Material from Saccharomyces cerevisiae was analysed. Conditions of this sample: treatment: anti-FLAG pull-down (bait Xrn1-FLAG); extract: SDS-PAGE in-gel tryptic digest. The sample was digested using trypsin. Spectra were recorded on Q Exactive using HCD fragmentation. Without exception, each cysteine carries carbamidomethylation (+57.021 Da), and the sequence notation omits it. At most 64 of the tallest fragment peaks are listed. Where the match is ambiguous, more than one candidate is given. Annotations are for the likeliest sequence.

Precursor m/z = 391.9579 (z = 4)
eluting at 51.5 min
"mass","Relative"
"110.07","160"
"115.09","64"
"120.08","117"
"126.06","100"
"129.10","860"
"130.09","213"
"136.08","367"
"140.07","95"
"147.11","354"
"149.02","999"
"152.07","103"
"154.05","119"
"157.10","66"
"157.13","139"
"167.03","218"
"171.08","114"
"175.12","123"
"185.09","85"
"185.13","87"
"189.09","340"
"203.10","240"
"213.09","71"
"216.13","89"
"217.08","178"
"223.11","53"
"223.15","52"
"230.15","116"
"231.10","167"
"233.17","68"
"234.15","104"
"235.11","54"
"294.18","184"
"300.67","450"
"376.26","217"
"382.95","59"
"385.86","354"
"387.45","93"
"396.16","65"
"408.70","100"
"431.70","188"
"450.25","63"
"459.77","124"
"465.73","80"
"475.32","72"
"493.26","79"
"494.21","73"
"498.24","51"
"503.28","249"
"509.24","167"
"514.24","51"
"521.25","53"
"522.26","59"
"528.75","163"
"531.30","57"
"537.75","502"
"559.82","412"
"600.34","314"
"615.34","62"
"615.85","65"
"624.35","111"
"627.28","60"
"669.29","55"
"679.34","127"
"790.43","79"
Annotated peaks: 147.11 = y1 | 376.26 = y3 | 475.32 = y4 | 790.43 = y7 | 459.77 = y8++ | 503.28 = y9++ | 559.82 = y10++ | 624.35 = y11++ | 450.25 = y12+++ | 493.26 = y13+++ | 217.08 = b2 | 129.10 = y1-H2O | 130.09 = y1-NH3 | 615.34 = y11-H2O++ | 189.09 = a2 | 387.45 = prec-H2O++++ | 615.85 = y11-H2O++ isotope
ID: SETELSKEDAVTKK
How sure: confident
Chemical formula: C65H113N17O27; Share of listed intensity explained: 33%; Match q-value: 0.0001; Species: Saccharomyces cerevisiae; Observed mass: 1563.802 Da